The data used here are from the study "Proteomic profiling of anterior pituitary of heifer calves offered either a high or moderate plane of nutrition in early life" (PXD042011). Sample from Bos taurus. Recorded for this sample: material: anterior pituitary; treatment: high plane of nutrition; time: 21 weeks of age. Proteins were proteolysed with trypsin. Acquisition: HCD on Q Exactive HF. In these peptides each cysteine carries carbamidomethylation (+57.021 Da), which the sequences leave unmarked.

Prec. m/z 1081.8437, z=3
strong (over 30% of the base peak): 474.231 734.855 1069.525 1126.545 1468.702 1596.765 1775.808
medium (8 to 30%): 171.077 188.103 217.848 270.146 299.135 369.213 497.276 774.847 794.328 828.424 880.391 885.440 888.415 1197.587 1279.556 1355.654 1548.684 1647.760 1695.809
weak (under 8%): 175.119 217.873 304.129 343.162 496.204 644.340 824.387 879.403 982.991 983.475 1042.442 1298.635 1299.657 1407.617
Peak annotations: y1 +R 175.119, y4 +P(ox)GE 474.231, y6 +GL 644.340, y8 +PS 828.424, y9 +G 885.440, y11 +PS 1069.525, y12 +G 1126.545, y13 +A 1197.587, y14 +T 1298.635, y15 +G 1355.654, y16 +P(ox) 1468.702, y16++ 734.855, y18 +GA 1596.765, y19 +V 1695.809, y22++ +P(ox)GV 982.991, b4 299.135, b9 794.328, b14 1279.556, b17 +P(ox)GV 1548.684, b17++ 774.847, b18 +V 1647.760, b18++ 824.387, b20 +GA 1775.808, b20++ 888.415, b20-H2O++ 879.403, internal-GP(ox) 171.077, internal-P(ox)GV 270.146, internal-AP(ox)GT 343.162, internal-P(ox)GVV 369.213, internal-P(ox)P(ox)GPD 496.204
Call: GPSGP(ox)P(ox)GPDGNKGEP(ox)GVVGAP(ox)GTAGPSGPSGLP(ox)GER
Match probability: 0.15
Not ruled out: GPSGPP(ox)GP(ox)DGNKGEP(ox)GVVGAP(ox)GTAGPSGPSGLP(ox)GER, probability 0.15; GP(ox)SGPP(ox)GPDGNKGEP(ox)GVVGAP(ox)GTAGPSGPSGLP(ox)GER, probability 0.10
The peaks do not settle the modification site.
Precursor neutral mass: 3242.509 Da